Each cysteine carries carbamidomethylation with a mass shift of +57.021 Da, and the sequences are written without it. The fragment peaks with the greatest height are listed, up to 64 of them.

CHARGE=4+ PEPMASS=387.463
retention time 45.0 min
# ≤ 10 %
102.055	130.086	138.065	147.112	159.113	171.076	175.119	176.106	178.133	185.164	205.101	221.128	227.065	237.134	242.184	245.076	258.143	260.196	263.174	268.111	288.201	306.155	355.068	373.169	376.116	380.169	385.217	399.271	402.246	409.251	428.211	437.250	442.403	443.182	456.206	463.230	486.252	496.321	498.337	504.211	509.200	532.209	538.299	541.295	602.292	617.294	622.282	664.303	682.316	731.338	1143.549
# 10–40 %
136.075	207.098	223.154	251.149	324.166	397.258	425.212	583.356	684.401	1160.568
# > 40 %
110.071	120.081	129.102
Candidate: VIKEDMFTSVHIK [low, 50%]; alternatively VLKEDMFTSVHIK [low, 50%]
Observed mass: 1545.823 Da
Peak assignments (top candidate): Imm-F at 120.081 | Imm-H at 110.071 | y1-H2O at 129.102 | HI-CO internal at 223.154 | SVH internal at 324.166 | HI internal at 251.149 | y5 at 583.356 | y6 at 684.401 | y3 at 397.258 | TSVH internal at 425.212 | y1 at 147.112 | y1-NH3 at 130.086 | y2 at 260.196 | y4 at 496.321 | a2 at 185.164 | VH internal at 237.134 | KED internal at 373.169 | SVH-H2O internal at 306.155 | SVHI internal at 437.250 | ED internal at 245.076 | KEDM internal at 504.211 | IKED internal at 486.252 | y2-H2O at 242.184 | EDM internal at 376.116 | KE internal at 258.143 | Imm-E at 102.055 | ED-H2O internal at 227.065

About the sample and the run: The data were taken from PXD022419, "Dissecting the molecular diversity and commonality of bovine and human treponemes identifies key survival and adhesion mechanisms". Sample conditions: material: cell pellet. Proteolysis was carried out with trypsin. Instrument for these spectra: Q Exactive.